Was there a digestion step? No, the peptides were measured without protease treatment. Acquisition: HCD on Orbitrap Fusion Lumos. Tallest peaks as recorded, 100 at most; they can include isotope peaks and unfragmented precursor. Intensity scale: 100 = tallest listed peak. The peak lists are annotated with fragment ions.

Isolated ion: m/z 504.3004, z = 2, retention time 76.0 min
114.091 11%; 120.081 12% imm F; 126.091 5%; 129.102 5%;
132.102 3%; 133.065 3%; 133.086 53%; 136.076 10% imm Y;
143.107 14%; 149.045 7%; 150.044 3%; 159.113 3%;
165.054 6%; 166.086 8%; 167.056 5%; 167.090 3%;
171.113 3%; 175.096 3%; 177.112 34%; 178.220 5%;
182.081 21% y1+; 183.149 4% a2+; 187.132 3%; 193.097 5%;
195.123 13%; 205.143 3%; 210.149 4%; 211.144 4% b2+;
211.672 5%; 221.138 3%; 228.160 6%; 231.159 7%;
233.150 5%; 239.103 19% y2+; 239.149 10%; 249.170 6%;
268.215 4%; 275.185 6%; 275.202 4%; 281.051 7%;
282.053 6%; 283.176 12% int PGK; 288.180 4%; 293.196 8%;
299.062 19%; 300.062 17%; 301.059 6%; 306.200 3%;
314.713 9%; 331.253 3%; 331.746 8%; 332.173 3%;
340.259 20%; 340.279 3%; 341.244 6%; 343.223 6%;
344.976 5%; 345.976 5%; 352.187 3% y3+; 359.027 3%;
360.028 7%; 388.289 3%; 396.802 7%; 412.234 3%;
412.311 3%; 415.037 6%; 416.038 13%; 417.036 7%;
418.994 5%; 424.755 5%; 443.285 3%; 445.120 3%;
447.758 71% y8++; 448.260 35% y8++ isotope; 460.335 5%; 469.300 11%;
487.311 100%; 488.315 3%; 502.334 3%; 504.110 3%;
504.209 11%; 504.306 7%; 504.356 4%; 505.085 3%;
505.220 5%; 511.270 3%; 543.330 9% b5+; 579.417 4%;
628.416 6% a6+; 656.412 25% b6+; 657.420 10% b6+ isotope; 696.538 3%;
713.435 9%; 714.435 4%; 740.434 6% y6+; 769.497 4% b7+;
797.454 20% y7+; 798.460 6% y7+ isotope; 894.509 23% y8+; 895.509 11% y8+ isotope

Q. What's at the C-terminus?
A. Tyrosine, Y.

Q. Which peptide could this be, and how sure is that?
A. LPGKFLLGY (99%)

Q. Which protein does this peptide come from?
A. Transcription elongation factor SPT6 (SUPT6H, Q7KZ85), residues 1468 to 1476.

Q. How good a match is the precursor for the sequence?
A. Computed m/z 504.2999, giving +1.1 ppm error.